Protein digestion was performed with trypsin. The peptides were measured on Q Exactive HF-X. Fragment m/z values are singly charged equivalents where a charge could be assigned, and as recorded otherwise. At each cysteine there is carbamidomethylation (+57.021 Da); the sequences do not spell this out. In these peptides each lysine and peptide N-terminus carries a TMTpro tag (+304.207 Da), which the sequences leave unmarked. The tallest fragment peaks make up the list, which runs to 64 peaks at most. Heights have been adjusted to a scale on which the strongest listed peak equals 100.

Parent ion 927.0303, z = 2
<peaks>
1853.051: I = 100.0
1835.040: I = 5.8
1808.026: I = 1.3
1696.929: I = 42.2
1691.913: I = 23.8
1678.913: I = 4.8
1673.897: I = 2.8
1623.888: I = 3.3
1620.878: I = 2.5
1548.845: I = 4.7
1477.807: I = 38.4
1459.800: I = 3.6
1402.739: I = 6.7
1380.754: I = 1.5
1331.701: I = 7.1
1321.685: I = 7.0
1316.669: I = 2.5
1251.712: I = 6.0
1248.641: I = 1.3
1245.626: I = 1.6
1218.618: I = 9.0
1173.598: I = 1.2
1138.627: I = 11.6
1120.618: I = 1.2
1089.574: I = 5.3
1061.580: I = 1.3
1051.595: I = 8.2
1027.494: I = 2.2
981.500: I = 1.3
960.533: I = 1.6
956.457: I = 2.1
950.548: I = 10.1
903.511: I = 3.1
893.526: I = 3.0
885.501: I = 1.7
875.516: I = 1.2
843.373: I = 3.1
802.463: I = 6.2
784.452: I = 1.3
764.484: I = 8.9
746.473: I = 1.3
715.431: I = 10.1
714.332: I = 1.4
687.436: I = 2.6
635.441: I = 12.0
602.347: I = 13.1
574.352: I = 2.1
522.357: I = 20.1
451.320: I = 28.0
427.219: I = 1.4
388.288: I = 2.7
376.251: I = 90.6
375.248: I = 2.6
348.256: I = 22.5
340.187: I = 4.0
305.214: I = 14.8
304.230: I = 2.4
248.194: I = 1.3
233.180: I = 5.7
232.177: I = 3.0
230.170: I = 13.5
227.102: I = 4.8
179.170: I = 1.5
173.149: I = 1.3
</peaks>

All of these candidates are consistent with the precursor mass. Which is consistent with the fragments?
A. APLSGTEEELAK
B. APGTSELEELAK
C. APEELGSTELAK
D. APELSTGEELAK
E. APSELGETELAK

Result: D, APELSTGEELAK.

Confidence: near certain, 99%
Fragment matches:
y1	451.32
y2	522.36
y3	635.44
y4	764.48
y5	893.53
y6	950.55
y7	1051.60
y8	1138.63
y9	1251.71
y10	1380.75
y11	1477.81
b1	376.25
b3	602.35
b4	715.43
b5	802.46
b6	903.51
b7	960.53
b8	1089.57
b9	1218.62
b10	1331.70
b11	1402.74
y4-18	746.47
y5-18	875.52
y8-18	1120.62
y11-18	1459.80
b5-18	784.45
b6-18	885.50
a1	348.26
a3	574.35
a4	687.44
a8	1061.58
parent	1853.05
int PE	227.10
int PEL	340.19
int PELS	427.22
tag ion	305.21